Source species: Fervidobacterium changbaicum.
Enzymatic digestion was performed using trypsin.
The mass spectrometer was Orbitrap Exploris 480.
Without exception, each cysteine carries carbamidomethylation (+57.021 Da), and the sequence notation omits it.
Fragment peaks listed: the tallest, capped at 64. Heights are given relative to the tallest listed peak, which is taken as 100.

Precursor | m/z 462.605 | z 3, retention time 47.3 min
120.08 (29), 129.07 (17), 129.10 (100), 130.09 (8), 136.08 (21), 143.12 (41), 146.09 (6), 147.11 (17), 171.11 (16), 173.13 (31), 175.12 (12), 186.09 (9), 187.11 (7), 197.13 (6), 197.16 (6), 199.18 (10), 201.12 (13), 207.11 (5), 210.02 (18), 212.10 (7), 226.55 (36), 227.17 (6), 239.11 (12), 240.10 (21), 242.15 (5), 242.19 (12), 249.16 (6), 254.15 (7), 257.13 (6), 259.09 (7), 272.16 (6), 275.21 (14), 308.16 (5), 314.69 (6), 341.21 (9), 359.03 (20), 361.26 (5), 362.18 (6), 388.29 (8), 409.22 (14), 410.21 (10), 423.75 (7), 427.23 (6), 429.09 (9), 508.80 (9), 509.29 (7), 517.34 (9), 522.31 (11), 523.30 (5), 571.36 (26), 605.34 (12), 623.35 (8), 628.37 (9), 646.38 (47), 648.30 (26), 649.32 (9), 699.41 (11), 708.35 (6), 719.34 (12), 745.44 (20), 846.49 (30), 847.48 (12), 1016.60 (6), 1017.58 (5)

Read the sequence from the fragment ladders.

The precursor's neutral mass is 1384.793 Da, given m/z 462.605 and charge 3+.

y ladder (C-terminus first), start = water + proton (19.018):
y1 147.11: +128.09 = K
y2 275.21: +128.10 = K
y3 388.29: +113.08 = L/I
y4 517.34: +129.05 = E
y5 646.38: +129.04 = E
y6 745.44: +99.06 = V
y7 846.49: +101.05 = T
y9 1016.60: +170.11 = a gap (could be A + V, or G + L/I, in either order)
Last y -> MH+ (whole peptide): 369.20 = an open gap

Take a proton (1.007) as the start and read the b series from the N-terminus:
b2 257.13: +256.12 = a gap consistent with Q + Q
b4 427.23: +170.10 = a gap (could be A + V, or G + L/I, in either order)

Joining the ladders at b 257.13 and y 1016.60: 113.08 = L/I
Joining the ladders at b 427.23 and y 1016.60: 57.02 = G
Joining the ladders at b 427.23 and y 846.49: 113.09 = L/I

These singly charged ions give only part of the sequence: [256.12 Da]LGLTVEELKK. Mass does not tell L from I, so L stands for either.

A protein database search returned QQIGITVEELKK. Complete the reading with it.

- QQ: calculated 256.117, observed 256.12
Its calculated mass is 1384.793 Da, and the precursor gives 1384.793.

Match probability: 99%
Fragment matches: {"129.10": "y1-H2O", "130.09": "y1-NH3", "147.11": "y1", "239.11": "b2-H2O", "240.10": "b2-NH3", "254.15": "int. GIT-H2O", "257.13": "b2", "272.16": "int. GIT", "275.21": "y2", "314.69": "y5-H2O²⁺", "388.29": "y3", "409.22": "b4-H2O", "410.21": "b4-NH3", "423.75": "y7²⁺", "427.23": "b4", "508.80": "y9²⁺", "517.34": "y4", "522.31": "b5-H2O", "623.35": "b6-H2O", "628.37": "y5-H2O", "646.38": "y5", "745.44": "y6", "846.49": "y7", "1016.60": "y9"}